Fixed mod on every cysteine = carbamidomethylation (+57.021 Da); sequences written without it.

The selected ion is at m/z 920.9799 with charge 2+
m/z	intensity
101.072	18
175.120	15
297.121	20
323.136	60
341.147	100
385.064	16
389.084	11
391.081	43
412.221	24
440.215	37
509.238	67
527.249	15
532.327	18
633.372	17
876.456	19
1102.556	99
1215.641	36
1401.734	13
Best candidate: (pyro)-QTQVSVLPEGGETPLFR (firm)
Modifications: cyclisation to pyroglutamate on the N-terminus; Mass error: +4.7 ppm; Matched intensity: 86%; Cleavages seen: 9 of 16; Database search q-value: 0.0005
What each peak is: 341.15 [b3]; 1102.56 [y10]; 509.24 [b5-H2O]; 323.14 [b3-H2O]; 440.22 [b4]; 1215.64 [y11]; 412.22 [a4]; 876.46 [y8]; 532.33 [y4]; 101.07 [immonium Q]; 633.37 [y5]; 527.25 [b5]; 175.12 [y1]; 1401.73 [y13]

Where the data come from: The specimen is from Equus caballus. Recorded for this sample: material: superficial digital flexor tendon interfascicular matrix. Proteins were digested with trypsin. Acquisition was done on Q Exactive.